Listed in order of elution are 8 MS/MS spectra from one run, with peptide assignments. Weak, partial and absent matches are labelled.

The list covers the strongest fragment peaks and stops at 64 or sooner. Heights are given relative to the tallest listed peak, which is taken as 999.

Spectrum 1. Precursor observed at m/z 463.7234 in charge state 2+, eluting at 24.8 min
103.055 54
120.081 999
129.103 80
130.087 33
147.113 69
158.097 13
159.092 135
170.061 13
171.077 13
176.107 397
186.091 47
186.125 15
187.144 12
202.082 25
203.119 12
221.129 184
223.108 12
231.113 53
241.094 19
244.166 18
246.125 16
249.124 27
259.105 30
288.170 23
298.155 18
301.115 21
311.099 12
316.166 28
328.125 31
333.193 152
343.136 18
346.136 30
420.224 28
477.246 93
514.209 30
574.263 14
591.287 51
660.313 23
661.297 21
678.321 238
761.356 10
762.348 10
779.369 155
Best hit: FTSNGSWK
Match confidence: firm, 99%
Other candidates: n/a
Order not fixed by the main ion series: none
Peaks accounted for:
103.055 54 unassigned
120.081 999 imm F
129.103 80 y1-H2O
130.087 33 y1-NH3
147.113 69 y1
158.097 13 unassigned
159.092 135 imm W
170.061 13 unassigned
171.077 13 unassigned
176.107 397 unassigned
186.091 47 unassigned
186.125 15 unassigned
187.144 12 unassigned
202.082 25 internal SN
203.119 12 unassigned
221.129 184 a2
223.108 12 unassigned
231.113 53 b2-H2O
241.094 19 internal SNG-H2O
244.166 18 unassigned
246.125 16 unassigned
249.124 27 b2
259.105 30 internal SNG
288.170 23 unassigned
298.155 18 unassigned
301.115 21 unassigned
311.099 12 unassigned
316.166 28 y2-NH3
328.125 31 unassigned
333.193 152 y2
343.136 18 unassigned
346.136 30 internal SNGS
420.224 28 y3
477.246 93 y4
514.209 30 unassigned
574.263 14 y5-NH3
591.287 51 y5
660.313 23 y6-H2O
661.297 21 y6-NH3
678.321 238 y6
761.356 10 y7-H2O
762.348 10 y7-NH3
779.369 155 y7

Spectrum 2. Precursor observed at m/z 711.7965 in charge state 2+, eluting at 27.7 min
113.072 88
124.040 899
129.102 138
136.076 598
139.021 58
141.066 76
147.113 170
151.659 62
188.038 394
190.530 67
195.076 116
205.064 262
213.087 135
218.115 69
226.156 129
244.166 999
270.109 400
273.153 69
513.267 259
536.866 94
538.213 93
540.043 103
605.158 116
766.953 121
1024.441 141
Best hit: GM[+15.9949]EGENEFGPDPK
Match confidence: good, 90%
Other candidates: n/a
Order not fixed by the main ion series: G1-M2, E3-F8, G9-D11
Peaks accounted for:
113.072 88 unassigned
124.040 899 unassigned
129.102 138 y1-H2O
136.076 598 unassigned
139.021 58 unassigned
141.066 76 b2-CH4SO
147.113 170 y1
151.659 62 unassigned
188.038 394 unassigned
190.530 67 unassigned
195.076 116 unassigned
205.064 262 b2
213.087 135 unassigned
218.115 69 unassigned
226.156 129 y2-H2O
244.166 999 y2
270.109 400 b3-CH4SO
273.153 69 unassigned
513.267 259 y5
536.866 94 unassigned
538.213 93 unassigned
540.043 103 unassigned
605.158 116 unassigned
766.953 121 unassigned
1024.441 141 unassigned

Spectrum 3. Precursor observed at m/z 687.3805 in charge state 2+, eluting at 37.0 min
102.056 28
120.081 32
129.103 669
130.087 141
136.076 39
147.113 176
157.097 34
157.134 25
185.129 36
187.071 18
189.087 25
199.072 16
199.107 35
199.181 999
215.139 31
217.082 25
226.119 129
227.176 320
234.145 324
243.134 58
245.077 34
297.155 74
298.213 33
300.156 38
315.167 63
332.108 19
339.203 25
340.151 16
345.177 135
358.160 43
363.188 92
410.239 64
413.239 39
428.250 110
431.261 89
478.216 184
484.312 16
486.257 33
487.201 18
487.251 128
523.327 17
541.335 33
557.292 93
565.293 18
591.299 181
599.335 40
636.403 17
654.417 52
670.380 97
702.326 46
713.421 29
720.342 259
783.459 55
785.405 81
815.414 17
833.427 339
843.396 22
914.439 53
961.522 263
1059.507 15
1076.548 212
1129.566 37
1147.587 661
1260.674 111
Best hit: LIADKLEIDESK
Match confidence: firm, 99%
Other candidates: n/a
Order not fixed by the main ion series: none
Peaks accounted for:
102.056 28 imm E
120.081 32 unassigned
129.103 669 y1-H2O
130.087 141 y1-NH3
136.076 39 unassigned
147.113 176 y1
157.097 34 unassigned
157.134 25 internal IA-CO
185.129 36 internal IA
187.071 18 internal AD
189.087 25 internal ES-CO
199.072 16 internal ES-H2O
199.107 35 unassigned
199.181 999 a2
215.139 31 internal LE-CO
217.082 25 internal ES
226.119 129 unassigned
227.176 320 b2
234.145 324 y2
243.134 58 internal LE
245.077 34 internal DE
297.155 74 unassigned
298.213 33 b3
300.156 38 internal IAD
315.167 63 internal ADK
332.108 19 internal DES
339.203 25 unassigned
340.151 16 internal EID-H2O
345.177 135 y3-H2O
358.160 43 internal EID
363.188 92 y3
410.239 64 unassigned
413.239 39 b4
428.250 110 internal IADK
431.261 89 unassigned
478.216 184 y4
484.312 16 internal KLEI
486.257 33 internal DKLE
487.201 18 internal EIDE
487.251 128 unassigned
523.327 17 b5-H2O
541.335 33 b5
557.292 93 unassigned
565.293 18 y10-H2O++
591.299 181 y5
599.335 40 unassigned
636.403 17 b6-H2O
654.417 52 b6
670.380 97 unassigned
702.326 46 y6-H2O
713.421 29 unassigned
720.342 259 y6
783.459 55 b7
785.405 81 unassigned
815.414 17 y7-H2O
833.427 339 y7
843.396 22 unassigned
914.439 53 unassigned
961.522 263 y8
1059.507 15 unassigned
1076.548 212 y9
1129.566 37 y10-H2O
1147.587 661 y10
1260.674 111 y11

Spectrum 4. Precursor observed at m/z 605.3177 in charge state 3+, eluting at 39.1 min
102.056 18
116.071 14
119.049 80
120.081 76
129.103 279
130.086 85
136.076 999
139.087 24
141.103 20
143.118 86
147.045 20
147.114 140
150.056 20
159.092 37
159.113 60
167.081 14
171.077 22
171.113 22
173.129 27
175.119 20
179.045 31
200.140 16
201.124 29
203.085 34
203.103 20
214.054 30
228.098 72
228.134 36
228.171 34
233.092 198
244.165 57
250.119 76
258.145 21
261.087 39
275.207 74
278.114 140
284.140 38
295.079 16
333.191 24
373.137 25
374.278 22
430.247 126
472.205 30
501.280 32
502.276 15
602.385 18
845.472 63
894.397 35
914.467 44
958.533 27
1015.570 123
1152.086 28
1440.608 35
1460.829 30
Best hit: YNYSTGLGLNEEVVKK
Match confidence: good, 90%
Other candidates: n/a
Order not fixed by the main ion series: Y1-N2, Y3-L7, G8-L9, N10-E11, E12-V13
Peaks accounted for:
102.056 18 imm E
116.071 14 unassigned
119.049 80 unassigned
120.081 76 unassigned
129.103 279 y1-H2O
130.086 85 y1-NH3
136.076 999 imm Y
139.087 24 unassigned
141.103 20 unassigned
143.118 86 internal GL-CO
147.045 20 unassigned
147.114 140 y1
150.056 20 unassigned
159.092 37 unassigned
159.113 60 unassigned
167.081 14 unassigned
171.077 22 unassigned
171.113 22 internal GL
173.129 27 unassigned
175.119 20 unassigned
179.045 31 unassigned
200.140 16 internal LN-CO
201.124 29 unassigned
203.085 34 unassigned
203.103 20 unassigned
214.054 30 unassigned
228.098 72 unassigned
228.134 36 internal LN
228.171 34 internal VK
233.092 198 unassigned
244.165 57 unassigned
250.119 76 a2
258.145 21 unassigned
261.087 39 b2-NH3
275.207 74 y2
278.114 140 b2
284.140 38 unassigned
295.079 16 unassigned
333.191 24 unassigned
373.137 25 internal NEE
374.278 22 y3
430.247 126 unassigned
472.205 30 internal NEEV
501.280 32 unassigned
502.276 15 unassigned
602.385 18 y5
845.472 63 y7
894.397 35 unassigned
914.467 44 unassigned
958.533 27 unassigned
1015.570 123 y9
1152.086 28 unassigned
1440.608 35 unassigned
1460.829 30 unassigned

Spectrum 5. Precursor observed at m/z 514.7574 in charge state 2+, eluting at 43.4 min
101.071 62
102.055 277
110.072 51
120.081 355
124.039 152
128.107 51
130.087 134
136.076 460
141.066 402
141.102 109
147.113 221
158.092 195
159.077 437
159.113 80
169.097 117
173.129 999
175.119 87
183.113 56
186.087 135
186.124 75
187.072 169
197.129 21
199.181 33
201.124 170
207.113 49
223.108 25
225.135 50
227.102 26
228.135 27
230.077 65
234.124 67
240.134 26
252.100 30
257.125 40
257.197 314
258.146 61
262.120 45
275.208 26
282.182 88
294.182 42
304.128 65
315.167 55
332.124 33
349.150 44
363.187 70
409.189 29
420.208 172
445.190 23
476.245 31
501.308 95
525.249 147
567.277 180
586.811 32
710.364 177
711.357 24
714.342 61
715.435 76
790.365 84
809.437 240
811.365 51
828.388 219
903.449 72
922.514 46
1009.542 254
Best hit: SLNFFGSEK
Match confidence: firm, 99%
Other candidates: n/a
Order not fixed by the main ion series: S1-L2, S7-E8
Peaks accounted for:
101.071 62 unassigned
102.055 277 imm E
110.072 51 unassigned
120.081 355 imm F
124.039 152 unassigned
128.107 51 unassigned
130.087 134 y1-NH3
136.076 460 unassigned
141.066 402 unassigned
141.102 109 unassigned
147.113 221 y1
158.092 195 unassigned
159.077 437 unassigned
159.113 80 unassigned
169.097 117 unassigned
173.129 999 a2
175.119 87 unassigned
183.113 56 b2-H2O
186.087 135 unassigned
186.124 75 unassigned
187.072 169 unassigned
197.129 21 unassigned
199.181 33 unassigned
201.124 170 b2
207.113 49 unassigned
223.108 25 unassigned
225.135 50 unassigned
227.102 26 unassigned
228.135 27 unassigned
230.077 65 unassigned
234.124 67 unassigned
240.134 26 unassigned
252.100 30 unassigned
257.125 40 unassigned
257.197 314 unassigned
258.146 61 y2-H2O
262.120 45 unassigned
275.208 26 unassigned
282.182 88 unassigned
294.182 42 unassigned
304.128 65 unassigned
315.167 55 b3
332.124 33 unassigned
349.150 44 unassigned
363.187 70 y3
409.189 29 internal NFF
420.208 172 y4
445.190 23 unassigned
476.245 31 unassigned
501.308 95 unassigned
525.249 147 unassigned
567.277 180 y5
586.811 32 unassigned
710.364 177 unassigned
711.357 24 unassigned
714.342 61 y6
715.435 76 unassigned
790.365 84 unassigned
809.437 240 unassigned
811.365 51 y7-NH3
828.388 219 y7
903.449 72 unassigned
922.514 46 unassigned
1009.542 254 unassigned

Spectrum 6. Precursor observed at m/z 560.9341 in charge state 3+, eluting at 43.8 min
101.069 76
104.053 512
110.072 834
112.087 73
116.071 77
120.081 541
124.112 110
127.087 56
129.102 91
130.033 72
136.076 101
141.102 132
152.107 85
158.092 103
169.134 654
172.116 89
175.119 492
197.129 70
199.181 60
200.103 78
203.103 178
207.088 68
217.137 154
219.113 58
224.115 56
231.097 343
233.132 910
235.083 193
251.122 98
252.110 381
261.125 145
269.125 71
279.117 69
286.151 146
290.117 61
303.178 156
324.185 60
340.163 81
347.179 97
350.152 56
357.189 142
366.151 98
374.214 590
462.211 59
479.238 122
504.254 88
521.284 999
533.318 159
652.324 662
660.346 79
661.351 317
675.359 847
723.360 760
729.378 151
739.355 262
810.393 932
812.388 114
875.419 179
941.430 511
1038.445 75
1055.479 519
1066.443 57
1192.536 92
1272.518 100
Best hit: M[+15.9949]IINHNMSAMFAQR selected as M+1
Match confidence: good, 90%
Other candidates: n/a
Order not fixed by the main ion series: M1-I2, F11-A12
Peaks accounted for:
101.069 76 unassigned
104.053 512 imm M
110.072 834 imm H
112.087 73 imm R-NH3
116.071 77 unassigned
120.081 541 imm F
124.112 110 unassigned
127.087 56 unassigned
129.102 91 unassigned
130.033 72 unassigned
136.076 101 unassigned
141.102 132 unassigned
152.107 85 unassigned
158.092 103 y1-NH3
169.134 654 unassigned
172.116 89 unassigned
175.119 492 y1
197.129 70 b2-CH4SO
199.181 60 unassigned
200.103 78 internal AQ
203.103 178 unassigned
207.088 68 unassigned
217.137 154 unassigned
219.113 58 internal FA
224.115 56 internal NH-CO
231.097 343 unassigned
233.132 910 a2
235.083 193 unassigned
251.122 98 internal MF-CO
252.110 381 internal NH
261.125 145 b2
269.125 71 unassigned
279.117 69 internal MF
286.151 146 y2-NH3
290.117 61 internal MSA
303.178 156 y2
324.185 60 unassigned
340.163 81 unassigned
347.179 97 unassigned
350.152 56 internal AMF
357.189 142 y3-NH3
366.151 98 internal NHN
374.214 590 b3
462.211 59 y8-H2O++
479.238 122 internal INHN
504.254 88 y4-NH3
521.284 999 y4
533.318 159 unassigned
652.324 662 y5
660.346 79 unassigned
661.351 317 unassigned
675.359 847 b6-CH4SO
723.360 760 y6
729.378 151 unassigned
739.355 262 b6
810.393 932 y7
812.388 114 unassigned
875.419 179 unassigned
941.430 511 y8
1038.445 75 y9-NH3
1055.479 519 y9
1066.443 57 unassigned
1192.536 92 y10
1272.518 100 unassigned

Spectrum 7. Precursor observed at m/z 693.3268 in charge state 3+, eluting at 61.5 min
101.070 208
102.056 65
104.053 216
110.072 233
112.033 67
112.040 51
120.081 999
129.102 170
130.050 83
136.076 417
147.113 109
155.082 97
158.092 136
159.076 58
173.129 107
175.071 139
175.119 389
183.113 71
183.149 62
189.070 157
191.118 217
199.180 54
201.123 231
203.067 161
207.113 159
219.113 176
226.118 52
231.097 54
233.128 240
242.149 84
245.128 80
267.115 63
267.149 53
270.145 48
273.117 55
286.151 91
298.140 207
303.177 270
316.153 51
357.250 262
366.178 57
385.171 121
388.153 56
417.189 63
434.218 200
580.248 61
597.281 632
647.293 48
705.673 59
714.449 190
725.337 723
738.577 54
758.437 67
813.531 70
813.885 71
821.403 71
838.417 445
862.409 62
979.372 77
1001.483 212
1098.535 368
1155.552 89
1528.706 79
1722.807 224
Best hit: DSLSFTGNTGPYLQYMGAR
Match confidence: firm, 99%
Other candidates: n/a
Order not fixed by the main ion series: D1-S2, S4-F5, T6-T9, G17-A18
Peaks accounted for:
101.070 208 imm Q
102.056 65 unassigned
104.053 216 imm M
110.072 233 unassigned
112.033 67 unassigned
112.040 51 unassigned
120.081 999 imm F
129.102 170 unassigned
130.050 83 unassigned
136.076 417 imm Y
147.113 109 unassigned
155.082 97 internal GP
158.092 136 y1-NH3
159.076 58 internal TG
173.129 107 internal SL-CO
175.071 139 a2
175.119 389 y1
183.113 71 internal SL-H2O
183.149 62 unassigned
189.070 157 internal MG
191.118 217 unassigned
199.180 54 unassigned
201.123 231 internal SL
203.067 161 b2
207.113 159 unassigned
219.113 176 unassigned
226.118 52 unassigned
231.097 54 unassigned
233.128 240 unassigned
242.149 84 internal LQ
245.128 80 unassigned
267.115 63 unassigned
267.149 53 unassigned
270.145 48 unassigned
273.117 55 internal TGN
286.151 91 y3-NH3
298.140 207 b3-H2O
303.177 270 y3
316.153 51 b3
357.250 262 unassigned
366.178 57 unassigned
385.171 121 b4-H2O
388.153 56 unassigned
417.189 63 y4-NH3
434.218 200 y4
580.248 61 y5-NH3
597.281 632 y5
647.293 48 unassigned
705.673 59 unassigned
714.449 190 unassigned
725.337 723 y6
738.577 54 unassigned
758.437 67 unassigned
813.531 70 unassigned
813.885 71 unassigned
821.403 71 y7-NH3
838.417 445 y7
862.409 62 unassigned
979.372 77 unassigned
1001.483 212 y8
1098.535 368 y9
1155.552 89 y10
1528.706 79 y14
1722.807 224 unassigned

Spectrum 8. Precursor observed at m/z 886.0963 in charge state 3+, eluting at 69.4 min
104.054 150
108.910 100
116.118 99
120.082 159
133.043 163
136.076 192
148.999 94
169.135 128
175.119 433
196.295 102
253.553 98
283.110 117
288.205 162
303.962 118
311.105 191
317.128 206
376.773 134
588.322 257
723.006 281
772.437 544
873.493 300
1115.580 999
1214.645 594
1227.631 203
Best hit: M[+15.9949]YSALEVANMC[+57.0215]GVVNQTAINWIR
Match confidence: fair, 80%
Other candidates: MYSALEVANM[+15.9949]C[+57.0215]GVVNQTAINWIR - speculative, 5%
Peaks accounted for, assuming the first:
104.054 150 imm M
108.910 100 unassigned
116.118 99 unassigned
120.082 159 unassigned
133.043 163 imm C(cam)
136.076 192 imm Y
148.999 94 unassigned
169.135 128 unassigned
175.119 433 y1
196.295 102 unassigned
253.553 98 unassigned
283.110 117 a2
288.205 162 y2
303.962 118 unassigned
311.105 191 b2
317.128 206 internal ANM
376.773 134 unassigned
588.322 257 y4
723.006 281 unassigned
772.437 544 y6
873.493 300 y7
1115.580 999 y9
1214.645 594 y10
1227.631 203 unassigned

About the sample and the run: The sample: organism: Treponema pedis; material: cell pellet. Protease used: trypsin. Spectra from Q Exactive.